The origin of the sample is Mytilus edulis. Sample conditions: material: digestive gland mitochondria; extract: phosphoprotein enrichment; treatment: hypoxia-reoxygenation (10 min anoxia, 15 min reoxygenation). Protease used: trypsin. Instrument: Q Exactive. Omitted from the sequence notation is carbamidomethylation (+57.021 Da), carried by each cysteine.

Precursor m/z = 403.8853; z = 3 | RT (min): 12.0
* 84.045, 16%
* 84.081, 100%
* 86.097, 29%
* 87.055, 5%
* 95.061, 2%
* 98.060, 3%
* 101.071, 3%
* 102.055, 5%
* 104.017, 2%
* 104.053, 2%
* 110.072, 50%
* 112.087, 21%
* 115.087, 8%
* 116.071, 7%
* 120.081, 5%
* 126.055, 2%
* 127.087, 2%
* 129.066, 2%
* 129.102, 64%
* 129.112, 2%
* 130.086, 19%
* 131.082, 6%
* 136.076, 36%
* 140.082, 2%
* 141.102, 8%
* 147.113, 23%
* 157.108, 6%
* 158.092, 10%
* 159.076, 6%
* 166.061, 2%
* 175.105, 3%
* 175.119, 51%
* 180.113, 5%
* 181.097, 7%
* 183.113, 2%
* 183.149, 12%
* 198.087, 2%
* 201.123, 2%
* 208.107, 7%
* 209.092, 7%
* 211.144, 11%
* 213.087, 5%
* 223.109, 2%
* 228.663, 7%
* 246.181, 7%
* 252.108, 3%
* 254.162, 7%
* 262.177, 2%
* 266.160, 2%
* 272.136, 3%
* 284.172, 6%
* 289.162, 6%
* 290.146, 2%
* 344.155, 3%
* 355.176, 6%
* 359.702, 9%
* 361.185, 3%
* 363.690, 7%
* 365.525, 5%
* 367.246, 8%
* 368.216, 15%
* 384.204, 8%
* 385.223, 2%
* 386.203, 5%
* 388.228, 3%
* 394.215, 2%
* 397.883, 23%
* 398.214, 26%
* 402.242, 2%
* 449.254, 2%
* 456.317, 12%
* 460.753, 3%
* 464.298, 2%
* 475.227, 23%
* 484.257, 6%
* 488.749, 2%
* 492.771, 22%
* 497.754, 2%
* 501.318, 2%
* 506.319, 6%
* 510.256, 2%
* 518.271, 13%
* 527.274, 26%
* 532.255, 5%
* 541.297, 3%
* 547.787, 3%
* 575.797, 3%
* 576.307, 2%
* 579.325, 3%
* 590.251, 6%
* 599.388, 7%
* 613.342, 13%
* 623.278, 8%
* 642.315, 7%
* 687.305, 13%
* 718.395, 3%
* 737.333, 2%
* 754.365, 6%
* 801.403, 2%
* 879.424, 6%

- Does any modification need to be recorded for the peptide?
  The answer is no.

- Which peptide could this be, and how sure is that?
  RPLRPDANDR
How sure: 0.99

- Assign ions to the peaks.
  86.097: immonium L/I, 87.055: immonium N, 112.087: immonium R-NH3, 129.112: a1, 157.108: y1-H2O, 158.092: y1-NH3, 175.119: y1, 254.162: b2, 262.177: b4^2, 272.136: y2-H2O, 290.146: y2, 344.155: y6^2, 359.702: b6-NH3^2, 367.246: b3, 368.216: b6^2, 397.883: precursor-H2O^3, 398.214: precursor-NH3^3, 460.753: b8^2, 464.298: int. PLRP, 475.227: y4, 506.319: b4-NH3, 518.271: b9^2, 527.274: y9^2, 579.325: int. PLRPD, 590.251: y5, 687.305: y6, 718.395: b6-NH3